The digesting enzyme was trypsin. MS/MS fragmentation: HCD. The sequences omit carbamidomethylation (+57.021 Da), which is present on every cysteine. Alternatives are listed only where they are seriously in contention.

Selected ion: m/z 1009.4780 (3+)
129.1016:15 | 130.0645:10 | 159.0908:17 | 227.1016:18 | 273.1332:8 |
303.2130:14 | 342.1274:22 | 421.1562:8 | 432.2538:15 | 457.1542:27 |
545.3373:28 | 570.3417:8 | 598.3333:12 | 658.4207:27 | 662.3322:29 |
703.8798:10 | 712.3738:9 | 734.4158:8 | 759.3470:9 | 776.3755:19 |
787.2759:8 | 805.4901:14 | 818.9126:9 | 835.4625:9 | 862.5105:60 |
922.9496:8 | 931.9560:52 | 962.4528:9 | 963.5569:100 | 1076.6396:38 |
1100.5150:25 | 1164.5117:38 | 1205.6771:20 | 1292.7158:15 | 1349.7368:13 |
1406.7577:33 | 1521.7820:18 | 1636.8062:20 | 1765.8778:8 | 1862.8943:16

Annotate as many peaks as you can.
y_2 +RK 303.2130; y_3 +E 432.2538; y_4 +I 545.3373; y_5 +I 658.4207; y_6 +F 805.4901; y_7 +G 862.5105; y_8 +T 963.5569; y_9 +I 1076.6396; y_10 +E 1205.6771; y_11 +S 1292.7158; y_12 +G 1349.7368; y_13 +G 1406.7577; y_13^2+ 703.8798; y_14 +D 1521.7820; y_15 +D 1636.8062; y_15^2+ 818.9126; y_17 +PE 1862.8943; y_17^2+ 931.9560; b_5 662.3322; b_6 +N 776.3755; b_7 +W 962.4528; b_9 +SD 1164.5117; y_1-H2O 129.1016; y_17-H2O^2+ 922.9496; b_5-CH4SO 598.3333; b_6-CH4SO 712.3738; b_6-NH3 759.3470; b_9-CH4SO 1100.5150; internal PE 227.1016; internal DPE 342.1274; internal M[+15.9949]CL 421.1562; internal DPED 457.1542; W immonium 159.0908

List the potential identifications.
1. KM[+15.9949]CLLNWSDPEDDGGSEITGFIIERK: 99%

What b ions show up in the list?
b5, b6, b7 and b9.